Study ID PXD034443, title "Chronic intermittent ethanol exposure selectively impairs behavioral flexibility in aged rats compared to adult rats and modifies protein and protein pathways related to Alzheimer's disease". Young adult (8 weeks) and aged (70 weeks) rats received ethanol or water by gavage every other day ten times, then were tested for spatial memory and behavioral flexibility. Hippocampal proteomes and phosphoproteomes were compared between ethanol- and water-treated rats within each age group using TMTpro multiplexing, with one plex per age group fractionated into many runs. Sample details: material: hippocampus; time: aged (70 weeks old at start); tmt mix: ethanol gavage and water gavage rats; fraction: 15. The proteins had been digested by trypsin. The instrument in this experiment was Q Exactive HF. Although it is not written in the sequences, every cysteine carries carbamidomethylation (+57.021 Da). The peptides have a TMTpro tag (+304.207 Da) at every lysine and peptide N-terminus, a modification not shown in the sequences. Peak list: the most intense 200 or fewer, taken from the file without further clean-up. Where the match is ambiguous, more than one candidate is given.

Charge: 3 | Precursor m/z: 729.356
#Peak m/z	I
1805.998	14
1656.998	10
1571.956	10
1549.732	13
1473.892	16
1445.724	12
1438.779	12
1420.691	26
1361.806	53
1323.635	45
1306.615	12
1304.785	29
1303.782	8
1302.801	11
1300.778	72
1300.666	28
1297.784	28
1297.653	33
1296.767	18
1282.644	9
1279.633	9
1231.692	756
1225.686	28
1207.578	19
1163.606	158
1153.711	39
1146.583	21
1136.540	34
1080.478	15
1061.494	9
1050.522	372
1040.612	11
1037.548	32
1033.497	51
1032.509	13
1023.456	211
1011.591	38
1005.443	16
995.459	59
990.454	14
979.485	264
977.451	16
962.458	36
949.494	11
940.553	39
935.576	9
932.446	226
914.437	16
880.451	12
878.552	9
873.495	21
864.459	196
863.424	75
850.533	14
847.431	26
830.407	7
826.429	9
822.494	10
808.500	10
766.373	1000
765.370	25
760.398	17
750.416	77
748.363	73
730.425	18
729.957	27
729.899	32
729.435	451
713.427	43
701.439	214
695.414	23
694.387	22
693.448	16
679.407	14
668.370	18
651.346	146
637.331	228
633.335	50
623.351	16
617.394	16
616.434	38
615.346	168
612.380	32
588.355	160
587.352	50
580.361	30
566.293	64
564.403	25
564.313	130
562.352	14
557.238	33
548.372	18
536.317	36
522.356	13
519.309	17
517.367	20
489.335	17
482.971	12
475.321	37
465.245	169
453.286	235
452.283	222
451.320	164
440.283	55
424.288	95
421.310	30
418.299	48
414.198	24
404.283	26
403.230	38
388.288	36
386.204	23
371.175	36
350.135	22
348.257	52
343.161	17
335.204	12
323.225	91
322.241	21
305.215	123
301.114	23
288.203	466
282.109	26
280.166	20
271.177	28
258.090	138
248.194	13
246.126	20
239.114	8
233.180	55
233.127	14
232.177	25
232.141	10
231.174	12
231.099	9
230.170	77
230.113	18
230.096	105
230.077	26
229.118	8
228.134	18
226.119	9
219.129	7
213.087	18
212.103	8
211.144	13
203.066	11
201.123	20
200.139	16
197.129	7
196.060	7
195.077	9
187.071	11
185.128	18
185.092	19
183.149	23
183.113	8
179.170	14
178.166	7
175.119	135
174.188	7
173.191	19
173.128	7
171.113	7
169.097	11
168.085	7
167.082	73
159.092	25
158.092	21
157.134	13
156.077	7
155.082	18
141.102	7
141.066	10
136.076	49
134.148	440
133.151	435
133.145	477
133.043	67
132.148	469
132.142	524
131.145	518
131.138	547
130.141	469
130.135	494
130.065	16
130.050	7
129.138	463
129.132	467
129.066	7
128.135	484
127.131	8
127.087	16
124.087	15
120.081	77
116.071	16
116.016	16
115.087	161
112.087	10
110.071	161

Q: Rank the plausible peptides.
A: CVSDPCLADNIAYDIR
Match confidence: near certain

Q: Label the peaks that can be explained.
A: b4 766.373, reporter 131.138, reporter 132.142, reporter 131.145, reporter 130.135, reporter 128.135, reporter 133.145, reporter 130.141, reporter 132.148, reporter 129.132, y2 288.203, reporter 129.138, reporter 134.148, reporter 133.151, y9 1050.522, y8 979.485, y5 637.331, b6 1023.456, y7 864.459, b1 465.245, y10 1163.606, b3 651.346, int PC 258.090, y1 175.119, b2 564.313, whole tag 305.215, int PC-CO 230.096, y6 750.416, b5 863.424, b4-H2O 748.363, imm C(cam) 133.043, y4 566.293, a6 995.459, y9-NH3 1033.497, b3-H2O 633.335, imm Y 136.076, y11 1323.635, y3 403.230, a2 536.317, y8-NH3 962.458, int PCL 371.175, b7 1136.540, int PCLAD 557.238, y2-NH3 271.177, y7-NH3 847.431, int DN 230.077, y12 1420.691, int LADN 414.198, y3-NH3 386.204, int ADN 301.114, int AYD 350.135, y1-NH3 158.092, y10-NH3 1146.583, int DI-CO 201.123, b8 1207.578, int DP-CO 185.092, int NI 228.134, int DP 213.087, int LA 185.128, int DNI 343.161, b6-H2O 1005.443, int NI-CO 200.139, a3 623.351, y9-H2O 1032.509, b11 1549.732, int LA-CO 157.134, y11-NH3 1306.615, int AD 187.071, int SD 203.066, imm R-NH3 112.087, int PC-CO 13C 231.099, reporter 127.131, int DI 229.118

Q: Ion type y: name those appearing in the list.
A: y1, y2, y3, y4, y5, y6, y7, y8, y9, y10, y11 and y12.